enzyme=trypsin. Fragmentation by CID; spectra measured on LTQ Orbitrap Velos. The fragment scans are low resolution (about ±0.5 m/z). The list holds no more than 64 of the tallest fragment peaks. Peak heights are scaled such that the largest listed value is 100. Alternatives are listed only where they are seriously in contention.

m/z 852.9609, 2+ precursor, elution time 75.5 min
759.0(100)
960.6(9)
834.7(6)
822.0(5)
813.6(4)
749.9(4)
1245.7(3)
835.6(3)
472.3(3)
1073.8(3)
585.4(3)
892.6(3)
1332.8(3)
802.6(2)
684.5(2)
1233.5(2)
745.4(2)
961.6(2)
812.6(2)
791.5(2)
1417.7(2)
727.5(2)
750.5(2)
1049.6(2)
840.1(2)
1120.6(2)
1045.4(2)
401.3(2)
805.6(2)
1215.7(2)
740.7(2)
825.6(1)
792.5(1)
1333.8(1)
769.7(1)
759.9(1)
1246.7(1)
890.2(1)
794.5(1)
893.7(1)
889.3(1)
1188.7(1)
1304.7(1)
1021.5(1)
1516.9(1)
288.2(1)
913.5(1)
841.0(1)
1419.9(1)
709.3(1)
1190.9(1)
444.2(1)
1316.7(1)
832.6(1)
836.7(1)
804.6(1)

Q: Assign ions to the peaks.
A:
472.3 y4
585.4 y5
684.5 y6
745.4 b8
749.9 y14-H2O(2+)
759.0 y14(2+)
802.6 y15(2+)
813.6 y7
892.6 b9
893.7 b9 M+1
960.6 y8
961.6 y8 M+1
1073.8 y9
1233.5 b12
1245.7 y11
1246.7 y11 M+1
1332.8 y12
1333.8 y12 M+1

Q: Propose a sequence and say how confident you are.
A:
  TSPSSGDIFEVLAILR	secure, 99%

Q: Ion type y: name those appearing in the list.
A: y4, y5, y6, y7, y8, y9, y11, y12, y14 and y15.

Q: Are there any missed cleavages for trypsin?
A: None were missed.